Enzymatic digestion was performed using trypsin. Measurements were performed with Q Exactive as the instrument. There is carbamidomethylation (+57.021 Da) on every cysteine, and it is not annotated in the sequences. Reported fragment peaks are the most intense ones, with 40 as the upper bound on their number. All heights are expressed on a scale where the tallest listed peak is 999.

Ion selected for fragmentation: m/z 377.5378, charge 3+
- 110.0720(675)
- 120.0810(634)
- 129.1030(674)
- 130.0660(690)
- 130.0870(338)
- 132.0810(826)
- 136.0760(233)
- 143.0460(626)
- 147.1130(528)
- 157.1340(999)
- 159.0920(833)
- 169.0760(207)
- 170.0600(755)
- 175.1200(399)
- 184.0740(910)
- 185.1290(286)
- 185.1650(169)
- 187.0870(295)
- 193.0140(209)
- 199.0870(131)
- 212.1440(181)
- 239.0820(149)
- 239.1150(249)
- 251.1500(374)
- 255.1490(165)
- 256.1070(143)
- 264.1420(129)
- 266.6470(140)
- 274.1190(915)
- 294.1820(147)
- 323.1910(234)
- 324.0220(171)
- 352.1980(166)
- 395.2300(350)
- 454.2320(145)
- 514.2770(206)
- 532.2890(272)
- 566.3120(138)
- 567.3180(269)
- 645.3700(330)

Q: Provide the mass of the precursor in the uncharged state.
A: M = (m/z − 1.00728) × 3 = 1129.592 Da.

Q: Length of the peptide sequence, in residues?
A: 9 amino acid residues.

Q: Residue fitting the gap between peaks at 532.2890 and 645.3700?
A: The match is leucine or isoleucine (L/I): gap 113.0810, residue mass 113.0841.

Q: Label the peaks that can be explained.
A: 110.0720: H immonium, 120.0810: F immonium, 129.1030: y1-H2O, 130.0870: y1-NH3, 147.1130: y1, 159.0920: W immonium, 266.6470: y4^2, 274.1190: a2, 294.1820: y2, 323.1910: y5^2, 352.1980: internal-LHT, 395.2300: y3, 514.2770: y4-H2O, 532.2890: y4, 645.3700: y5

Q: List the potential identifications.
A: DWALLHTFK
Assignment confidence: 99%
Could also be: none in contention

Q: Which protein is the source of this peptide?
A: 60S ribosome biogenesis protein Mak11 (NCU07864, Q7SBU5), residues 231 to 239.

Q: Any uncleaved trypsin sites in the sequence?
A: Missed sites: 0.

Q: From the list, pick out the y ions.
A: y1, y2, y3, y4 and y5.